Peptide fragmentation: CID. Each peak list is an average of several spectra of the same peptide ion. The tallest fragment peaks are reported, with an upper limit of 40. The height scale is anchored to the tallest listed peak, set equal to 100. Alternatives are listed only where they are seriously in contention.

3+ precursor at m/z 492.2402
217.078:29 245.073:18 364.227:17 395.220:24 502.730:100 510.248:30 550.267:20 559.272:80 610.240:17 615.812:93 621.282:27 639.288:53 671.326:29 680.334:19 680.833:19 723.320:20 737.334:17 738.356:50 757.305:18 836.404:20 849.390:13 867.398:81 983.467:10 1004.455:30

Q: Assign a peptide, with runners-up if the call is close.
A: DELLHEVEDFTK
Est. probability: 0.99

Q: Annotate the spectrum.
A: 502.730 y8²⁺, 615.812 y10²⁺, 867.398 y7, 559.272 y9²⁺, 639.288 y5, 738.356 y6, 510.248 y4, 1004.455 y8, 217.078 a2, 671.326 y11-H2O²⁺, 621.282 y5-H2O, 395.220 y3, 550.267 y9-H2O²⁺, 836.404 b7, 680.833 y11²⁺ M+1, 680.334 y11²⁺, 245.073 b2, 737.334 b6, 364.227 int(LLH), 849.390 y7-H2O

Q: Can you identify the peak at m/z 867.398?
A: The ion at m/z 867.398 is y7, corresponding to the last 7 residues (EVEDFTK), charge 1+.

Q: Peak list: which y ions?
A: y3, y4, y5, y6, y7, y8, y9, y10 and y11.

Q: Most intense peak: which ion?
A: m/z 502.730 is identified as y8²⁺, representing the last 8 residues (HEVEDFTK), charge 2+.